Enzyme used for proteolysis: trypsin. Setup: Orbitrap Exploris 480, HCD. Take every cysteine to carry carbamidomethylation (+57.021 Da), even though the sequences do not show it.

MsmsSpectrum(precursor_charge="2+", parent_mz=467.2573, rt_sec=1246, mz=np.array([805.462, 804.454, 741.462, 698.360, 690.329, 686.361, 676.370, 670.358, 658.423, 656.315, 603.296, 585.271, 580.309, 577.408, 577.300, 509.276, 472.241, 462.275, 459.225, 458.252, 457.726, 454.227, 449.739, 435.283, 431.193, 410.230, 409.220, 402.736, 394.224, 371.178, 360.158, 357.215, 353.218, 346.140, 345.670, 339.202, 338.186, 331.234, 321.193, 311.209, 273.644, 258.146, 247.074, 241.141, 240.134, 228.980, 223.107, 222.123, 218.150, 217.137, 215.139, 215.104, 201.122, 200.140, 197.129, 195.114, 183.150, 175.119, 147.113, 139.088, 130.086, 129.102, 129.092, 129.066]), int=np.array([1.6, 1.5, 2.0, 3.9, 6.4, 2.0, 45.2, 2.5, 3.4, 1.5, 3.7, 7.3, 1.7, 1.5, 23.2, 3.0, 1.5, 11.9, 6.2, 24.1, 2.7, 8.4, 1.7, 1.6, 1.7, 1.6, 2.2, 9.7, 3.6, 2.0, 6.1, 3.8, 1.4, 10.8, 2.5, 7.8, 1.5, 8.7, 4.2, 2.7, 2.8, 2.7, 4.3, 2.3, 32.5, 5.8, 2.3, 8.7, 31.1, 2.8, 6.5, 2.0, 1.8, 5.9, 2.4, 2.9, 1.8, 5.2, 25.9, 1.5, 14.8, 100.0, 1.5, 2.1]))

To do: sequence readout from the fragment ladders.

Taking the precursor at m/z 467.2573 with its charge of 2+, we get a neutral mass of 932.500 Da.

From the C-terminus, the y series, with water plus one proton (19.018) as its origin:
y1 147.113: +128.095 = K
y2 218.150: +71.037 = A
y3 331.234: +113.084 = L/I
y4 462.275: +131.041 = M
y5 577.300: +115.025 = D
y6 676.370: +99.070 = V
End of the y ladder to MH+: 257.14 = possibly E + K, or R + T

b fragments, read from the N-terminus, starting with one proton (1.007):
b2 258.146: +257.139 = possibly E + K, or R + T
b3 357.215: +99.069 = V
b4 472.241: +115.026 = D

Putting the steps together: [257.139 Da]VDMLAK. This is not a full sequence. L stands for leucine or isoleucine, which have the same mass.

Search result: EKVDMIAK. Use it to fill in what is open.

257.139 Da is EK, whose residues add up to 257.138.
Peptide mass: 932.500 Da (calculated).

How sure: 99%
Matched peaks: 147.113 -> y1 +K | 218.150 -> y2 +A | 331.234 -> y3 +I | 462.275 -> y4 +M | 577.300 -> y5 +D | 676.370 -> y6 +V | 402.736 -> y7²⁺ +K | 258.146 -> b2 +EK | 357.215 -> b3 +V | 472.241 -> b4 +D | 129.102 -> y1-H2O | 130.086 -> y1-NH3 | 200.140 -> y2-H2O | 201.122 -> y2-NH3 | 394.224 -> y7-NH3²⁺ | 240.134 -> b2-H2O | 339.202 -> b3-H2O | 454.227 -> b4-H2O | 585.271 -> b5-H2O | 698.360 -> b6-H2O | 458.252 -> prec-H2O²⁺ | 215.104 -> VD internal | 247.074 -> DM internal | 346.140 -> VDM internal | 360.158 -> DMI internal | 431.193 -> DMIA internal | 459.225 -> VDMI internal